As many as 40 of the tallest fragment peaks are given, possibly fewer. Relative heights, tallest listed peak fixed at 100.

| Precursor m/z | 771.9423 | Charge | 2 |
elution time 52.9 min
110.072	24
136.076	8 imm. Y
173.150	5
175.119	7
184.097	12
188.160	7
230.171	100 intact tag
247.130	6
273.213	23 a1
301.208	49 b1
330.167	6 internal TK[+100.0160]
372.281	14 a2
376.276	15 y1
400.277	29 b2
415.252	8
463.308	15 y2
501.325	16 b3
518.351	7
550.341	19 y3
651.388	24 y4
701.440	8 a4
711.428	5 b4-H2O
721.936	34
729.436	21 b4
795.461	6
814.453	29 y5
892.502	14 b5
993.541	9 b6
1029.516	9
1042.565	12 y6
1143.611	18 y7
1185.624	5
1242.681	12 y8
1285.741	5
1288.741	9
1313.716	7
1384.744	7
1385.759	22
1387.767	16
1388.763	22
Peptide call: [+229.1629]-AVTK[+100.0160]YTSSK[+229.1629] (0.90)
Modifications: a TMT 6/10/11-plex tag on the N-terminus, succinylation on K4 and a TMT 6/10/11-plex tag on K9 | Molecular formula: C63[13C]8H117N13[15N]2O22 | Intensity explained: 67% | From protein: Histone H2B (His2B, P02283) | Protein positions: 115-123 | Organism: Drosophila melanogaster

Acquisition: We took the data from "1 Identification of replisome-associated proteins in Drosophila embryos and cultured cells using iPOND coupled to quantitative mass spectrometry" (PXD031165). The sample was taken from Drosophila melanogaster. Sample details: extract: iPOND streptavidin pull-down of EdU-labelled nascent chromatin; multiplexed conditions: EdU pulse and thymidine chase replicates. The protein sample was treated with trypsin for digestion. Ions fragmented via HCD.